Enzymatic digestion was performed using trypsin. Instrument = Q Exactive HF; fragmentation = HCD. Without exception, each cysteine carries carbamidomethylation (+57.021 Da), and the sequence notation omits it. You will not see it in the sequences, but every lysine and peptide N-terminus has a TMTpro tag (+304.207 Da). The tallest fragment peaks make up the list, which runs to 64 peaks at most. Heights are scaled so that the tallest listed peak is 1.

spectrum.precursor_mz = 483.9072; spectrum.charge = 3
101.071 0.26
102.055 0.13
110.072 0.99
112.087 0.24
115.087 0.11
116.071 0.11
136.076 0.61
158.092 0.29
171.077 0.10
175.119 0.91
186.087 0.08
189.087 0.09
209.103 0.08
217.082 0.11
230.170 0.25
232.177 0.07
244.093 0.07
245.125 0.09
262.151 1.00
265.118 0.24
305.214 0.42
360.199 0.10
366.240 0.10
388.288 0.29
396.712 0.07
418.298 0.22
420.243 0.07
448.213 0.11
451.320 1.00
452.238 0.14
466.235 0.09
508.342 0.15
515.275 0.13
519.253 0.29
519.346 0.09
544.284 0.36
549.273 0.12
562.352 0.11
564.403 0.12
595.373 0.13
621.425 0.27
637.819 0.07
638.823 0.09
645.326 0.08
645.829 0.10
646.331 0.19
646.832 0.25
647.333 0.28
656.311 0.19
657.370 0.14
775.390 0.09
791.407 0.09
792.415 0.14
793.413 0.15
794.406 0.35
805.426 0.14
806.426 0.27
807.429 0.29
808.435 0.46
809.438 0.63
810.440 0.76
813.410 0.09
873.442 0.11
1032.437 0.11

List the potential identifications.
{"ITCDHAADSR": "99%"}

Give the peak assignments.
262.15 y2, 110.07 imm H, 175.12 y1, 305.21 tag ion, 794.41 b4, 519.25 y5, 158.09 y1-NH3, 112.09 imm R-NH3, 418.30 b1, 656.31 y6, 448.21 y4, 519.35 b2, 245.13 y2-NH3, 466.24 b5 2+